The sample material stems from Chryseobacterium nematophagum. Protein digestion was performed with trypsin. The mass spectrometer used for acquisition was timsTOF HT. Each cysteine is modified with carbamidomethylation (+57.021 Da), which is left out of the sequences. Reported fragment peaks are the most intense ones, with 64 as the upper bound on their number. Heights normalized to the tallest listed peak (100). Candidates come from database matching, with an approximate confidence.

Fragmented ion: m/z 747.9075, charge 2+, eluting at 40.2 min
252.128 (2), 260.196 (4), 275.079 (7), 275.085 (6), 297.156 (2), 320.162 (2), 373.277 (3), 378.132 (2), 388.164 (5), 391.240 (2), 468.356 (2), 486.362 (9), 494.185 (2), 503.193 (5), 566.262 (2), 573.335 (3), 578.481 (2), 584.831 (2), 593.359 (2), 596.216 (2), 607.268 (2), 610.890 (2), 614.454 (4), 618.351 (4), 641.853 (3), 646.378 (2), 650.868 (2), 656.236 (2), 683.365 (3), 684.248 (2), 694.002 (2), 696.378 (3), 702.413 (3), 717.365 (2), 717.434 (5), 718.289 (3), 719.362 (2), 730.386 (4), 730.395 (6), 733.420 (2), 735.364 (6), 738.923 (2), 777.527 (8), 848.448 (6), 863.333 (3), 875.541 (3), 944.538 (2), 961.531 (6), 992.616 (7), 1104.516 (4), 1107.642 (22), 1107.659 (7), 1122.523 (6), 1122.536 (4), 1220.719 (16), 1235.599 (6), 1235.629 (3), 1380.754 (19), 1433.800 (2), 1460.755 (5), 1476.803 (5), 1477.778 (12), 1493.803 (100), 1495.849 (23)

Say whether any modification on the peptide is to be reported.
No, there is none to report.

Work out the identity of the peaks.
260.196: y2
275.079: b2
373.277: y3
388.164: b3
468.356: y4-18
486.362: y4
494.185: int DNTY
503.193: b4
614.454: y5
718.289: b6
777.527: y6
863.333: b7-18
992.616: y8
1104.516: b9-18
1107.642: y9
1122.523: b9
1220.719: y10
1235.599: b10
1380.754: y11

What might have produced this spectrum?
1. NCIDNTYKLILK - 99%

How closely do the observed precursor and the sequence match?
By calculation the m/z is 747.9029, which means an error of +6.2 ppm.

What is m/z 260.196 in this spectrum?
The ion observed at m/z 260.196 is y2. It represents the last 2 residues (LK), charge 1+.

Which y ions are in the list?
y2, y3, y4, y5, y6, y8, y9, y10 and y11.

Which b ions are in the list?
b2, b3, b4, b6, b9 and b10.